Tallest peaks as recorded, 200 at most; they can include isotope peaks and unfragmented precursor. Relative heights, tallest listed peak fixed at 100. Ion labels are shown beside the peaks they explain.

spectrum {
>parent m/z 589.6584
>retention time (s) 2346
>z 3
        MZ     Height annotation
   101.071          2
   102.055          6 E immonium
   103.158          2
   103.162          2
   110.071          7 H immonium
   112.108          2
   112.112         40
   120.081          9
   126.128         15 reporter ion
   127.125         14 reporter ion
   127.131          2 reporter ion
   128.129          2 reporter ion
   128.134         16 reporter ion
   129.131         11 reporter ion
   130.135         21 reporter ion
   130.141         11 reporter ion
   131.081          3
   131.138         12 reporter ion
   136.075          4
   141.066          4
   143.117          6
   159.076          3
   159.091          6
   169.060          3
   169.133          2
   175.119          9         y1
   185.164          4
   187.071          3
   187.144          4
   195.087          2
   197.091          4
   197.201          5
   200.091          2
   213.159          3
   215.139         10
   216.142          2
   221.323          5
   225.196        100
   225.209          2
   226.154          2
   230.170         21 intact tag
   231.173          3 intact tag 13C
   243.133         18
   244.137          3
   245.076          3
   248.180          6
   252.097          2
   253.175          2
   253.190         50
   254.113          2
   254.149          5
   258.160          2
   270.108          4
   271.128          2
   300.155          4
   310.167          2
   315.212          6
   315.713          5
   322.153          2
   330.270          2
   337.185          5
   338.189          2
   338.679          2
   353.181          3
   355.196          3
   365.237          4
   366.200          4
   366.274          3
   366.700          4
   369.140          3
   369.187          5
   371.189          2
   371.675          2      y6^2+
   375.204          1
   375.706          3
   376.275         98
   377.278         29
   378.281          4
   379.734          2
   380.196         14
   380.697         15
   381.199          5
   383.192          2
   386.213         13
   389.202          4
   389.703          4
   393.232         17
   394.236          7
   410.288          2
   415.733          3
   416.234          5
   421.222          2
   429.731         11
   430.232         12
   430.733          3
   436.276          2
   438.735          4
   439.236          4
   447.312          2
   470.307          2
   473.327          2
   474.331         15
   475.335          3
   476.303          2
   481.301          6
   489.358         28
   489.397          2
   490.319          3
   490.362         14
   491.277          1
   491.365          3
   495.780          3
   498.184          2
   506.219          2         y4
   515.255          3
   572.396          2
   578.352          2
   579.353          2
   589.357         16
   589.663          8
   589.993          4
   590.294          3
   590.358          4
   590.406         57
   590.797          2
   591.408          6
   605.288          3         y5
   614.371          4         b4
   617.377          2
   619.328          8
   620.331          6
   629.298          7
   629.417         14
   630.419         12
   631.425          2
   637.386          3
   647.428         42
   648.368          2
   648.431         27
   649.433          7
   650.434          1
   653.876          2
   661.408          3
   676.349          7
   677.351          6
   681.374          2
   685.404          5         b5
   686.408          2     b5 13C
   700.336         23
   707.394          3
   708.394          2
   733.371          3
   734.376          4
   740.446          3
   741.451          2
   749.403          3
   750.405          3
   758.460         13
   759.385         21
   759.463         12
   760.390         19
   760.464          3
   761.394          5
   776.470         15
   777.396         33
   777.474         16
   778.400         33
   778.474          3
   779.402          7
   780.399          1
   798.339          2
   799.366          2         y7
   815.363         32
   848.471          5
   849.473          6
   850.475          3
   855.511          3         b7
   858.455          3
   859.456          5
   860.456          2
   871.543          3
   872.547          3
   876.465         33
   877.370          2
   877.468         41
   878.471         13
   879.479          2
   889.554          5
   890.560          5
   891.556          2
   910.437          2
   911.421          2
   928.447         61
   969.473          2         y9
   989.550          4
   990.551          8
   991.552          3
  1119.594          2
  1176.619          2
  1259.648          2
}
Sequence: (tmt)-ELAAALGLGHVDTDR, probability 90%
Modifications: a TMT 6/10/11-plex tag on the N-terminus
Chemical formula: C73[13C]4H128N21[15N]O25
Calculated mass: 1765.9526 Da
Mass error: +0.5 ppm
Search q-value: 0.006
Source protein: Shikimate kinase (aroK, A0A6P1ZQM2)
Neutral mass: 1765.953 Da
Order not shown by the fragments: E1-A4, D12-D14

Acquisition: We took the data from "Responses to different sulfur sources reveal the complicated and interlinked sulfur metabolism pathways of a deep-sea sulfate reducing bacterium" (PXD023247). Source organism: Oceanidesulfovibrio marinus. Sample conditions: run type: fraction series; strain: CS1; material: cells. Enzyme used for proteolysis: trypsin. Tandem mass spectra were obtained on Q Exactive Plus by means of HCD fragmentation.